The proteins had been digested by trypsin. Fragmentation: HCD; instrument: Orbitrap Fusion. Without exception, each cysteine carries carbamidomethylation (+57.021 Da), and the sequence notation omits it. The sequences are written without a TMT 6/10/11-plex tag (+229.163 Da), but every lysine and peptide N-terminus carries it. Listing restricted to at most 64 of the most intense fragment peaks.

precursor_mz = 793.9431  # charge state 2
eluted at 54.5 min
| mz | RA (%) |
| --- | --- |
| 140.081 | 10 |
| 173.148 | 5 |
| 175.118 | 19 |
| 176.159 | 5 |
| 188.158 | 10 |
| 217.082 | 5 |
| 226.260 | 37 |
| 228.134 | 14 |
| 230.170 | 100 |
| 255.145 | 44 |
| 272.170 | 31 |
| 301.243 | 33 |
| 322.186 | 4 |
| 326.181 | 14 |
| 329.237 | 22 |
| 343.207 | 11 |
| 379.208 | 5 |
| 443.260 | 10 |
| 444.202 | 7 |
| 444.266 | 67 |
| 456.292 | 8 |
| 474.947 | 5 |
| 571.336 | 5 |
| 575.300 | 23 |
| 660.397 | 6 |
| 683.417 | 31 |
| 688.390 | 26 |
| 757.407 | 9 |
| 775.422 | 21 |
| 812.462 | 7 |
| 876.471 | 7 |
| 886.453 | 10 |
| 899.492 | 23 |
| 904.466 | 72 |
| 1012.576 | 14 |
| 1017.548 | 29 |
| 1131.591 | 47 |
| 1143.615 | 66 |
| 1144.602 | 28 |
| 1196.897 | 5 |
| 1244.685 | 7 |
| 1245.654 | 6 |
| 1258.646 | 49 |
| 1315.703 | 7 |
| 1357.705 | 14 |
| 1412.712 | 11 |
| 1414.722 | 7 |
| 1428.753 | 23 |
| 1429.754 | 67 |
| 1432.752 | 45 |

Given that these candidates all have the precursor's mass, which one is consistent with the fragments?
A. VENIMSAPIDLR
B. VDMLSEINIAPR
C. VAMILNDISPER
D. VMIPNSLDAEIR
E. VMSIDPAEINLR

Choice B (VDMLSEINIAPR). b and y ions matched in the spectrum: 3 for A, 20 for B, 3 for C, 3 for D and 6 for E.

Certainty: 0.99
What each peak is:
- y1, 175.118
- internal SE, 217.082
- internal IN, 228.134
- whole tag, 230.170
- y2-NH3, 255.145
- y2, 272.170
- a1, 301.243
- y3-NH3, 326.181
- b1, 329.237
- y3, 343.207
- b2, 444.266
- y4, 456.292
- b3, 575.300
- a4, 660.397
- y6, 683.417
- b4, 688.390
- b5-H2O, 757.407
- b5, 775.422
- y7, 812.462
- a6, 876.471
- b6-H2O, 886.453
- y8, 899.492
- b6, 904.466
- y9, 1012.576
- b7, 1017.548
- b8, 1131.591
- y10, 1143.615
- b9, 1244.685
- y11, 1258.646
- b10, 1315.703